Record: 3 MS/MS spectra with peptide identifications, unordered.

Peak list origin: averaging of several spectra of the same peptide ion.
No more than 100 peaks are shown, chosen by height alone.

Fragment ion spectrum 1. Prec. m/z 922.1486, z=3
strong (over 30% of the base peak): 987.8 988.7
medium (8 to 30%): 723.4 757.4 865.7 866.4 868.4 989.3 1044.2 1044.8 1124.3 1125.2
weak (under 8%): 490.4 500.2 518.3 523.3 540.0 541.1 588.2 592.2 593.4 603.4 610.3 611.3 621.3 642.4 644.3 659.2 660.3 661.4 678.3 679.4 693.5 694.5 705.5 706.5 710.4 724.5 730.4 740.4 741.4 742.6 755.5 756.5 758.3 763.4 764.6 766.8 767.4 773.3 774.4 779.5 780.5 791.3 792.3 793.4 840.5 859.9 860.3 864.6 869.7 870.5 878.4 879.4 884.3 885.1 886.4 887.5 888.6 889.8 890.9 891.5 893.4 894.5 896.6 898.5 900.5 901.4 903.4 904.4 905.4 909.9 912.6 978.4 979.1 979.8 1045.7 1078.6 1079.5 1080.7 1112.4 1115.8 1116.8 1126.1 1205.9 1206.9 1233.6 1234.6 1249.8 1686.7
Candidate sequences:
* IGPSYC(cam)LPPTFPVASVPC(cam)KPGGPIPR - 90%
Interpreted peaks:
987.8  y19²⁺
1124.3  y21²⁺
865.7  y24³⁺
1044.2  y20²⁺
757.4  y15-H2O²⁺
1078.6  y10
773.3  b7-H2O
791.3  b7
1205.9  y22²⁺
1079.5  y10 M+1
678.3  b6
660.3  b6-H2O
792.3  b7 M+1
693.5  y7
774.4  b7-H2O M+1
540.0  y10²⁺
661.4  b6-H2O M+1
679.4  b6 M+1
694.5  y7 M+1

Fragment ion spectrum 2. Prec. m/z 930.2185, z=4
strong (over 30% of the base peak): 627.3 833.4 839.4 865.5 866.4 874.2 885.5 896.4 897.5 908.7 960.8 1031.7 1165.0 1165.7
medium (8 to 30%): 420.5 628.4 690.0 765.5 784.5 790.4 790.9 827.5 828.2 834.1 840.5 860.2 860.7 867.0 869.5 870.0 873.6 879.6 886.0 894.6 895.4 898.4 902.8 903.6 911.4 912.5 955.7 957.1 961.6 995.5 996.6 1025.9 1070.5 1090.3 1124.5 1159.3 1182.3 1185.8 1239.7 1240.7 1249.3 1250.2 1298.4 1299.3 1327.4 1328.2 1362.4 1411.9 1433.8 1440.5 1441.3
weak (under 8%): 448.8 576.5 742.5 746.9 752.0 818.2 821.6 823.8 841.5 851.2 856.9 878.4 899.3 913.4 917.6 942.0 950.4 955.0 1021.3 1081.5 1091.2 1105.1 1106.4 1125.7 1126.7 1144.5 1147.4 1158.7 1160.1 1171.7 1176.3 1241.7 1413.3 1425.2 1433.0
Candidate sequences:
* ILPSVSHKPFASIDQGHINHNWDEVGPDPNQLR - 98%
Interpreted peaks:
896.4  y8
627.3  y5
1165.0  y31³⁺
839.4  y7
897.5  y8 M+1
960.8  b26³⁺
865.5  b23³⁺
628.4  y5 M+1
840.5  y7 M+1
995.5  y9
1440.5  b26²⁺
955.7  b18-H2O²⁺
1411.9  b25²⁺
996.6  y9 M+1
1362.4  b24²⁺
1090.3  b20²⁺
1124.5  y10
1239.7  y11
878.4  y8-H2O
448.8  y8²⁺
1125.7  y10 M+1
746.9  b14²⁺
742.5  y6

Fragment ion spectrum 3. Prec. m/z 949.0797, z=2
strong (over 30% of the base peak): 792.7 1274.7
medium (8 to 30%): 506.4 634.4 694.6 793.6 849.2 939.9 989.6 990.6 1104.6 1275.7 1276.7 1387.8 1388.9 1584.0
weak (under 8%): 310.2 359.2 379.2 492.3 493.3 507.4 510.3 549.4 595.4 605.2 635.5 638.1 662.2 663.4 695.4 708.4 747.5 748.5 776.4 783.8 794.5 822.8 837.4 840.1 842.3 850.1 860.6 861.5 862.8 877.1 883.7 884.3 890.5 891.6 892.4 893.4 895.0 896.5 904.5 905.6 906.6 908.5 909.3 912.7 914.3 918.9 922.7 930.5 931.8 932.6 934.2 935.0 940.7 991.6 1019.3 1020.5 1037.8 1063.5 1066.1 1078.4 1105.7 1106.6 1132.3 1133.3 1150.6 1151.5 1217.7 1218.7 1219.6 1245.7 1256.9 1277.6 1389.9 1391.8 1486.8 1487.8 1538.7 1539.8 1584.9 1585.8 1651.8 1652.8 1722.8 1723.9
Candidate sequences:
* ISLPVIGLDELLKFIAR - 99%
Protein: Sarcoplasmic/endoplasmic reticulum calcium ATPase 1 (Atp2a1, Q64578)
Interpreted peaks:
792.7  y14²⁺
1274.7  y11
1275.7  y11 M+1
849.2  y15²⁺
989.6  y8
1104.6  y9
506.4  y4
1387.8  y12
634.4  y5
990.6  y8 M+1
694.6  y12²⁺
1388.9  y12 M+1
939.9  precursor-H2O²⁺
1584.0  y14
1217.7  y10
1105.7  y9 M+1
747.5  y6
492.3  b5-H2O
860.6  y7
1584.9  y14 M+1
908.5  b9
1218.7  y10 M+1
595.4  a6
635.5  y5 M+1
507.4  y4 M+1
861.5  y7 M+1
638.1  y11²⁺
748.5  y6 M+1
890.5  b9-H2O
359.2  y3
1486.8  y13
1391.8  b13
510.3  b5
1487.8  y13 M+1

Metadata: The sample analysed here came from Rattus norvegicus. Fragmentation technique: CID. Fragment masses are of low resolution, good to about 0.5 m/z.